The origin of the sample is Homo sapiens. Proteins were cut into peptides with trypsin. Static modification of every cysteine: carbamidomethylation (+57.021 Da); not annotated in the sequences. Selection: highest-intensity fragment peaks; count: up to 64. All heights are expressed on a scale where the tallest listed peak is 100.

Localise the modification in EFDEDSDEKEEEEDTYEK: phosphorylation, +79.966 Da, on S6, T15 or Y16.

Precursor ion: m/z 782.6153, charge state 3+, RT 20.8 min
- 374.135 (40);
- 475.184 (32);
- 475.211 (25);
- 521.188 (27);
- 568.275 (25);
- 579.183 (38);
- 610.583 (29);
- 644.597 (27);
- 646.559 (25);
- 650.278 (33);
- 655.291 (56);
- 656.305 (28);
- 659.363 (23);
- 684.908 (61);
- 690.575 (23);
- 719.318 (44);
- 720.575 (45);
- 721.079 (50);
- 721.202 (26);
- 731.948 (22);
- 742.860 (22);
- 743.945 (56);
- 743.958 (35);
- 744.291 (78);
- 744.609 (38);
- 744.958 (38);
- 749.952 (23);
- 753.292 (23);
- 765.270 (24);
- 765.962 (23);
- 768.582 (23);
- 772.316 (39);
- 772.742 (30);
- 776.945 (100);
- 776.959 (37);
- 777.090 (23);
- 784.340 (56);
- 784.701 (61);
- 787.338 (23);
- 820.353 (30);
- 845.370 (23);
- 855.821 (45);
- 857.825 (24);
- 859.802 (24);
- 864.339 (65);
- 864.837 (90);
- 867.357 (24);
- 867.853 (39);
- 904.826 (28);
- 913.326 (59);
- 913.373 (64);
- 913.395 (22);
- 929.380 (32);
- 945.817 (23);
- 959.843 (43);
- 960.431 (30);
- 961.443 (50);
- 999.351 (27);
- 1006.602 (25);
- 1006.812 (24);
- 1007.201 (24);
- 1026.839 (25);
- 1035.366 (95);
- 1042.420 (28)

S6 fits y5 at 655.291, y6 at 784.340 and y7 at 913.373; the alternative, T15, fails to. Placement on S6 fits y5 at 655.291, y6 at 784.340 and y7 at 913.373; placement on Y16 does not. So it is S6: EFDEDS[Phospho]DEKEEEEDTYEK.

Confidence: firm
Peak assignments: b3-H2O (374.135), b4 (521.188), b9-H2O 2+ (579.183), y10 2+ (650.278), y5 (655.291), y16 3+ (690.575), parent-H3PO4 3+ (749.952), y12 2+ (772.316), b12-H2O 2+ (772.742), parent-NH3 3+ (776.945), y6 (784.340), y13 2+ (855.821), y14-H3PO4 2+ (864.339), y14-H3PO4 2+ isotope (864.837), y14-NH3 2+ (904.826), y14 2+ (913.326), y7 (913.373), b15-NH3 2+ (945.817), b16-H2O 2+ (1026.839), y16 2+ (1035.366), y8 (1042.420)